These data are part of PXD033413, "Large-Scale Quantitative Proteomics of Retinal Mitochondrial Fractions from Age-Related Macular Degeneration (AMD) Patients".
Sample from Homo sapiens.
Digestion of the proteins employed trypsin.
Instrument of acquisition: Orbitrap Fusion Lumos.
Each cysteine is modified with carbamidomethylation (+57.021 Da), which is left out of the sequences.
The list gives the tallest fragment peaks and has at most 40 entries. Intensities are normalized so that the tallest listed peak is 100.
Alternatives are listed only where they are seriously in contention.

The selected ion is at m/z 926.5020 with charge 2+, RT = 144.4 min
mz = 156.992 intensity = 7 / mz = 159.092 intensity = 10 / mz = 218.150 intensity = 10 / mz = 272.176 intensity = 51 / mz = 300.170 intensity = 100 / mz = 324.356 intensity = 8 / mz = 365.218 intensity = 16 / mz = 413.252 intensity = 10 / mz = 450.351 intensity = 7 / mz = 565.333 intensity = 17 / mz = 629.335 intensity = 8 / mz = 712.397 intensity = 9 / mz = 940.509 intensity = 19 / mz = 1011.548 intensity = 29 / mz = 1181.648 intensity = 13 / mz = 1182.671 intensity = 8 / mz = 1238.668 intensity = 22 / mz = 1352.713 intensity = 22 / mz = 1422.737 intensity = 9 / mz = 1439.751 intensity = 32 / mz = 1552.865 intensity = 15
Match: LWISNGGLADIFTVFAK
Confidence: very high, 99%
Alternatives: none in contention
Theoretical neutral mass: 1850.9931 Da
Error: -2.0 ppm
Bond coverage: 11 of 16
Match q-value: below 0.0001
Source protein: Very long-chain specific acyl-CoA dehydrogenase, mitochondrial (ACADVL, P49748)
Precursor neutral mass: 1850.989 Da
Peak assignments: 159.092 immonium W, 218.150 y2, 272.176 a2, 300.170 b2, 365.218 y3, 413.252 b3, 565.333 y5, 712.397 y6, 940.509 y8, 1011.548 y9, 1181.648 y11, 1238.668 y12, 1352.713 y13, 1422.737 y14-NH3, 1439.751 y14, 1552.865 y15